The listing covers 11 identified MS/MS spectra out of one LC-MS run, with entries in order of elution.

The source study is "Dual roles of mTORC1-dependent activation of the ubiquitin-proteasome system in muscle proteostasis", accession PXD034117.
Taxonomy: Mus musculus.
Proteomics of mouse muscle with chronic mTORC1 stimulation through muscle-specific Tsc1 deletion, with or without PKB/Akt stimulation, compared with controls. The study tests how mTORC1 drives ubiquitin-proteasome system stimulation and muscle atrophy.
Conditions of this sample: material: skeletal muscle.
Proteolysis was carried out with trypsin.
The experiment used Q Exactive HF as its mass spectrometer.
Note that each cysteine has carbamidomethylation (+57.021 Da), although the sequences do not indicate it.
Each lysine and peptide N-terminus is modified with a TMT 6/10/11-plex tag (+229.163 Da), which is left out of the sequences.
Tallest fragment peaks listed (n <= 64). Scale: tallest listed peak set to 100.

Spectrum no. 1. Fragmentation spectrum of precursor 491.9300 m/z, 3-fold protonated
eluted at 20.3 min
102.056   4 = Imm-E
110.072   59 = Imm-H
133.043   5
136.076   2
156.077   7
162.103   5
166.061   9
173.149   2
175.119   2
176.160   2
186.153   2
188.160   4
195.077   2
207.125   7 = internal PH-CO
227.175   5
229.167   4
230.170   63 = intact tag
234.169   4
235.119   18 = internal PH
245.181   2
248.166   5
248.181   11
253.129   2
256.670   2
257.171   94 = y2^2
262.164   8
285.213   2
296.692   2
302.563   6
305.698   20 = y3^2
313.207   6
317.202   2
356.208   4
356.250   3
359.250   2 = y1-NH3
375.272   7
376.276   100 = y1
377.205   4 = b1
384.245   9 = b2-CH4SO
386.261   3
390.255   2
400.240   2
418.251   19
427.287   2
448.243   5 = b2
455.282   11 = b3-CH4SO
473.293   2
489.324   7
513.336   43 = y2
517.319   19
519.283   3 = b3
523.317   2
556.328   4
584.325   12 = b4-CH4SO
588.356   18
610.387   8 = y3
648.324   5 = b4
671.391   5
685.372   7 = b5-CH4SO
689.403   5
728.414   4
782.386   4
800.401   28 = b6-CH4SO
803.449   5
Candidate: M[Oxidation]AAETDPHK
Match confidence: very likely
Theoretical neutral mass: 1472.7699 Da | Matched intensity: 70%

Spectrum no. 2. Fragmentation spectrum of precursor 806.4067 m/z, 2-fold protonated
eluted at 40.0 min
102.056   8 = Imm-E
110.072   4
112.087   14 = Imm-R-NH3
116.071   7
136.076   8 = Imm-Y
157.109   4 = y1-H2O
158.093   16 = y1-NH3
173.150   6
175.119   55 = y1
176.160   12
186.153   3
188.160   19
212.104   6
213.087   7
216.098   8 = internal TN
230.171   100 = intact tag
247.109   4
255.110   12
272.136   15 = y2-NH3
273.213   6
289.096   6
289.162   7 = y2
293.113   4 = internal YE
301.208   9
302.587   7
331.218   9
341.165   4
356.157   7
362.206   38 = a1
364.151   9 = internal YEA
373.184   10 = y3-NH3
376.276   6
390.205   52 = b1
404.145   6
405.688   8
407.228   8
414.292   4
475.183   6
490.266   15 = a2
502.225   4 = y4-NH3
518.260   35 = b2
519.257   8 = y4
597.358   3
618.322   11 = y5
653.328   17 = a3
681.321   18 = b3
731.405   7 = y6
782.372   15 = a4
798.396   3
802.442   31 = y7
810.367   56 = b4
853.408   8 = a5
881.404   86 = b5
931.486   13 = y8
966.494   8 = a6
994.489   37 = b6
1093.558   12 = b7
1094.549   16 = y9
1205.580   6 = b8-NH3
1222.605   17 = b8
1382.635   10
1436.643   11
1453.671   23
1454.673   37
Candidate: CQYEALVETNR
Match confidence: near certain
Theoretical neutral mass: 1610.7925 Da | Matched intensity: 75%

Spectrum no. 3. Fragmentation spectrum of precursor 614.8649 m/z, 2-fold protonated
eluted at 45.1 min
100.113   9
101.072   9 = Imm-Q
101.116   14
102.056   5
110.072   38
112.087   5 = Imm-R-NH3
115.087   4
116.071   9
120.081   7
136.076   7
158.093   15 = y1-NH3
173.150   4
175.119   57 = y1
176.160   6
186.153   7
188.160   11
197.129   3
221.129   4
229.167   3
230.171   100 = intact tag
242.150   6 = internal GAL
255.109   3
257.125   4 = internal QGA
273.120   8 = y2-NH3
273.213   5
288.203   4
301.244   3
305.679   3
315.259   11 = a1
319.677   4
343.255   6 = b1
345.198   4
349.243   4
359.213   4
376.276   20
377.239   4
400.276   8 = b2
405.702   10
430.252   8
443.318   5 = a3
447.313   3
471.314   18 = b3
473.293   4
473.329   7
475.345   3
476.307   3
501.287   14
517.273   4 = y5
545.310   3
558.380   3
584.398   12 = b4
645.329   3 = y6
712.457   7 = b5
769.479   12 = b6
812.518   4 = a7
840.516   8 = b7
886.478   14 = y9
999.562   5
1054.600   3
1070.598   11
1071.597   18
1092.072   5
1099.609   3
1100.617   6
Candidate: IGALQGAVDR
Match confidence: near certain
Theoretical neutral mass: 1227.7138 Da | Matched intensity: 51%

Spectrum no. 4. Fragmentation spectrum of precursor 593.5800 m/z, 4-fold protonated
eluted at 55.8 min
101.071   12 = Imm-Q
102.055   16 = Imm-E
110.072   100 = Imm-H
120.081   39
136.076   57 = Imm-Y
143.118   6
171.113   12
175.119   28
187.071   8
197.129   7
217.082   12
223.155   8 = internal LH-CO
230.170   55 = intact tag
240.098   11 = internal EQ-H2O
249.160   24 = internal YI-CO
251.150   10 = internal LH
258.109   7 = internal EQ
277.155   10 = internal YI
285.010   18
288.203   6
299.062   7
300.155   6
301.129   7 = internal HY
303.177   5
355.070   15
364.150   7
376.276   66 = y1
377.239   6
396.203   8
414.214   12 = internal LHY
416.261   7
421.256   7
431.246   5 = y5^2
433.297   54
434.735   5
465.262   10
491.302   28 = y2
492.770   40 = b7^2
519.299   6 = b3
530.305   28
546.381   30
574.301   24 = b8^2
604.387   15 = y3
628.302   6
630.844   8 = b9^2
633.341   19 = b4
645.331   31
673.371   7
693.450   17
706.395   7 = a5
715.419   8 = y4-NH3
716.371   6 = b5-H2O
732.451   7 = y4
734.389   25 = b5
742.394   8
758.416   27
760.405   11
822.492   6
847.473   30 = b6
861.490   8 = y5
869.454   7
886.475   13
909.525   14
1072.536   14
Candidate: TTSNTLHYIHIEQLDK
Match confidence: very likely
Theoretical neutral mass: 2370.2949 Da | Matched intensity: 56%

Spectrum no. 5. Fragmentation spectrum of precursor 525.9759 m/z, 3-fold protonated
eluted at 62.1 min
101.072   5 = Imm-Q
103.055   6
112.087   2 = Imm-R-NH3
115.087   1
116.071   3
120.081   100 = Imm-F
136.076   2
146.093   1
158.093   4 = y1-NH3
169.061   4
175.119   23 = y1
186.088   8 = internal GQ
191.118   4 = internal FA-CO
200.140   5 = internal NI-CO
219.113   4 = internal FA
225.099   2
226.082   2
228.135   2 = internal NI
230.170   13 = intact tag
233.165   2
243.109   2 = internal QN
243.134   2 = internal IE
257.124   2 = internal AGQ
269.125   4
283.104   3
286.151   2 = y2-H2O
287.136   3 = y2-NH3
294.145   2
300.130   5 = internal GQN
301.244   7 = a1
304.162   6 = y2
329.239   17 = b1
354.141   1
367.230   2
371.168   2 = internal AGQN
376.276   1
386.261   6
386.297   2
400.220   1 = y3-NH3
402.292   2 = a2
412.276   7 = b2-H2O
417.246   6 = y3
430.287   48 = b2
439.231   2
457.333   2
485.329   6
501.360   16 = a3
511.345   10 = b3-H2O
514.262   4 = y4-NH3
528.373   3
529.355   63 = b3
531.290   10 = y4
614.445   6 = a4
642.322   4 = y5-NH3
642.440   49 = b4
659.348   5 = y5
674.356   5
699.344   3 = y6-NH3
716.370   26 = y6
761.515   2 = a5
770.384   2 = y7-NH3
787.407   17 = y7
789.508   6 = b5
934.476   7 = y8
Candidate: VTVLFAGQNIER
Match confidence: near certain
Theoretical neutral mass: 1574.8983 Da | Matched intensity: 89%

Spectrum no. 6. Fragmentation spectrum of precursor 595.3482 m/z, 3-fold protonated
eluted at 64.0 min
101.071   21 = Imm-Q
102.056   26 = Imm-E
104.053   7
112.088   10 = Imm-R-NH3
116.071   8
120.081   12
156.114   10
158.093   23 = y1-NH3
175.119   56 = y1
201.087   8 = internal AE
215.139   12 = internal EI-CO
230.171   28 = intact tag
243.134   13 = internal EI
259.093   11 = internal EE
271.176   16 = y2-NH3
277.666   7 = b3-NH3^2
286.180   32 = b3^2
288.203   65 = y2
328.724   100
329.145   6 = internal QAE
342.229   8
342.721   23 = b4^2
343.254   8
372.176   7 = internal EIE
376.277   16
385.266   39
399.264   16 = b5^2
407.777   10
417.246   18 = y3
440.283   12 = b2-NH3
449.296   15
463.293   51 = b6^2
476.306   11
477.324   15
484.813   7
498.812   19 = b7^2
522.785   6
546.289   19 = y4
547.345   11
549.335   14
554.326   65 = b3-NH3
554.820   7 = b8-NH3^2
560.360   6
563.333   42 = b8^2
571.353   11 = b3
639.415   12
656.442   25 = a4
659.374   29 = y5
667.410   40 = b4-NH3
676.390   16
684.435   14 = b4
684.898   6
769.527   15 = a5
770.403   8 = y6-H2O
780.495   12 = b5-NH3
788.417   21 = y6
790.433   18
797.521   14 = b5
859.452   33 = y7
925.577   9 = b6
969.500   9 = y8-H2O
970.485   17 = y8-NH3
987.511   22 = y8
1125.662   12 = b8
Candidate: RANLLQAEIEELR
Match confidence: near certain
Theoretical neutral mass: 1783.0155 Da | Matched intensity: 72%

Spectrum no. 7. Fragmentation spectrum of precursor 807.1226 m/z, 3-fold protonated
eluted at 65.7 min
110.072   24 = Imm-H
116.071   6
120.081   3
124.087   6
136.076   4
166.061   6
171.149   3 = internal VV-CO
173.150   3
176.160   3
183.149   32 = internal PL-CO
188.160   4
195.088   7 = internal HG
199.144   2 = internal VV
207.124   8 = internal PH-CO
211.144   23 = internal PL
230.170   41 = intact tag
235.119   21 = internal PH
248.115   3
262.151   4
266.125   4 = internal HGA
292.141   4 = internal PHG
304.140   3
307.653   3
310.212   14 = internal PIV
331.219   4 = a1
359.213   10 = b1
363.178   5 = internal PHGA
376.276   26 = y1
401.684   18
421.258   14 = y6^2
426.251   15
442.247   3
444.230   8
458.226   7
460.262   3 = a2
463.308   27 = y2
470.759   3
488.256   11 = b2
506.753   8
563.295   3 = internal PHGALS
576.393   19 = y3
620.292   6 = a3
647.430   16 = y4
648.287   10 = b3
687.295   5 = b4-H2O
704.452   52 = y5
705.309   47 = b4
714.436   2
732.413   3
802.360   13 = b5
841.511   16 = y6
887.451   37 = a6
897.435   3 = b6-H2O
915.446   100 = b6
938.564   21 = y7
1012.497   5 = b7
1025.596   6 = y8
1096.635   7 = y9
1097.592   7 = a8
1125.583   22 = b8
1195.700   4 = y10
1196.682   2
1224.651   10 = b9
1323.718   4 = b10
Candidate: EECGPLPIVVASPHGALSK
Match confidence: near certain
Theoretical neutral mass: 2418.3347 Da | Matched intensity: 86%

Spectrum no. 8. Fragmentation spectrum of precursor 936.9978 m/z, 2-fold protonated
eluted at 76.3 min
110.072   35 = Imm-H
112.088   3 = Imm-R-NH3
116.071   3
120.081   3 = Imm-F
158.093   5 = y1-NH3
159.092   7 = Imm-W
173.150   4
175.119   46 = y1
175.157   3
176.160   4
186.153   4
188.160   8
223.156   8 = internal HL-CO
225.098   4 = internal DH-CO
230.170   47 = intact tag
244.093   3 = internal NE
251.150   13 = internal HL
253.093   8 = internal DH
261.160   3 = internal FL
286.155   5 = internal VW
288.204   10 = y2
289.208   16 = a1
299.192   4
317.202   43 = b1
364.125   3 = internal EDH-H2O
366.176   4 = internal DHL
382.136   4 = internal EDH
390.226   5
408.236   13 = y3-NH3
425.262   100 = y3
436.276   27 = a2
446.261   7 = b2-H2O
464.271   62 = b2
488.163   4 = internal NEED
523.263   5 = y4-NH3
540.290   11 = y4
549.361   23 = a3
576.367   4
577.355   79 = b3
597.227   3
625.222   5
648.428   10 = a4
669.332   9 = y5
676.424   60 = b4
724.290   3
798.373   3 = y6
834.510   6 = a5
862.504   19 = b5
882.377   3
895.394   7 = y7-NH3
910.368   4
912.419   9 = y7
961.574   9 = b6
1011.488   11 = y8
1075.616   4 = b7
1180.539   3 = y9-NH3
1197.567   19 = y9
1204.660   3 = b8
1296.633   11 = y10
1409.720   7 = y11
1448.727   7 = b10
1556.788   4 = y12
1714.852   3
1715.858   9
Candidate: SFLVWVNEEDHLR
Match confidence: near certain
Theoretical neutral mass: 1871.9733 Da | Matched intensity: 92%

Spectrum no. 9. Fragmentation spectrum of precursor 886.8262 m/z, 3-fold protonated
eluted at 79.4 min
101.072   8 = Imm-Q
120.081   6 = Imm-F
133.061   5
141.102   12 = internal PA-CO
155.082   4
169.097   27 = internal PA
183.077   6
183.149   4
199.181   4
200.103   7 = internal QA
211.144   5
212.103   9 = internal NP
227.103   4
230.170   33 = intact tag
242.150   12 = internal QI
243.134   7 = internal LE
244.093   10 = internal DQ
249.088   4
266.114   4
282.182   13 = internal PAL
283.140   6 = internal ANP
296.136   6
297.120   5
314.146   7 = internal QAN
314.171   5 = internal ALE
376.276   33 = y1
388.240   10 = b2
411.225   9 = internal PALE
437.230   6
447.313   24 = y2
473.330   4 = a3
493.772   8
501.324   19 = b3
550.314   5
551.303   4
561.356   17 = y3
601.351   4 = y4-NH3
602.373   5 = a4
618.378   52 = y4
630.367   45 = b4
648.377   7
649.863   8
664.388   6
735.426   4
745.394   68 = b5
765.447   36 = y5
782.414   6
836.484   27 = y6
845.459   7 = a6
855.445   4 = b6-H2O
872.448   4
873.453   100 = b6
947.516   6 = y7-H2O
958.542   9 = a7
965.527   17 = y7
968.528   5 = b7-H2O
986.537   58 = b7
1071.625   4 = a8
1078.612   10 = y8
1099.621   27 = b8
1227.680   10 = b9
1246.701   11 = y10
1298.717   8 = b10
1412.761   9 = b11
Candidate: GTLEDQIIQANPALEAFGNAK
Match confidence: near certain
Theoretical neutral mass: 2657.4430 Da | Matched intensity: 88%

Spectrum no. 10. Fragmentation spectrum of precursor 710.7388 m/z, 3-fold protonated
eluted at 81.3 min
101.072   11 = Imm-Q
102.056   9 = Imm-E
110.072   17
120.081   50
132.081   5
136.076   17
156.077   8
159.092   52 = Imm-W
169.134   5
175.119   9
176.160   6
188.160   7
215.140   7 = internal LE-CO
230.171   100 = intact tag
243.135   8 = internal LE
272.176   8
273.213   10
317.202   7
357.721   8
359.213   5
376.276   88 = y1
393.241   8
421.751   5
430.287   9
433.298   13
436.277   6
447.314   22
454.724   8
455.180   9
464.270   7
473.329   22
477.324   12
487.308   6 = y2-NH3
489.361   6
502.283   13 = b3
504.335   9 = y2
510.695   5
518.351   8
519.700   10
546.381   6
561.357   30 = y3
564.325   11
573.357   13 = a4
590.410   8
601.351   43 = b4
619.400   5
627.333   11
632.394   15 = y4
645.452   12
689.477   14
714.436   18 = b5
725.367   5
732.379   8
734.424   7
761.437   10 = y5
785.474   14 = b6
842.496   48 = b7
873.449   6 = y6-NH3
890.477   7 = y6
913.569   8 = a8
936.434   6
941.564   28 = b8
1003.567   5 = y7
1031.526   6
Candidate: GTNVIAGVWLEEAGQK
Match confidence: near certain
Theoretical neutral mass: 2129.1886 Da | Matched intensity: 57%

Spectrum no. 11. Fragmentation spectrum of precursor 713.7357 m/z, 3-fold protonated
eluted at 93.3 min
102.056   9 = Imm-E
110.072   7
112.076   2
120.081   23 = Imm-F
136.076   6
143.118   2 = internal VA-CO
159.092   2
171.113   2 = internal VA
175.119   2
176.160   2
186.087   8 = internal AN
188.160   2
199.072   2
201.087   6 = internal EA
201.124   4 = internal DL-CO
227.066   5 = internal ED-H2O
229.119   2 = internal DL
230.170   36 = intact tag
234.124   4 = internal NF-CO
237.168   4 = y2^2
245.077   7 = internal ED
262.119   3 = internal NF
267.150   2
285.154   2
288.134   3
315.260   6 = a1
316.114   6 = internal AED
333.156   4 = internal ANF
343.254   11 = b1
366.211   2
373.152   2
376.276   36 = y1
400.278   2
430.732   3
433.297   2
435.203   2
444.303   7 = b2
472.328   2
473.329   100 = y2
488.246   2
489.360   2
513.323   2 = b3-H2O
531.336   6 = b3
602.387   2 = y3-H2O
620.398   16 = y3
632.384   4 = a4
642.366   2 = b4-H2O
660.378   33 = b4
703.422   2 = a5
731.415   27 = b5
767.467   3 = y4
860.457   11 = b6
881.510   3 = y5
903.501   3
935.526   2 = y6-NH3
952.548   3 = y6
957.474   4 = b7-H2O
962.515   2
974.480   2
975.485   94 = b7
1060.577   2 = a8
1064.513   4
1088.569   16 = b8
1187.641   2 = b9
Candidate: ITSEAEDLVANFFPK
Match confidence: near certain
Theoretical neutral mass: 2138.1665 Da | Matched intensity: 89%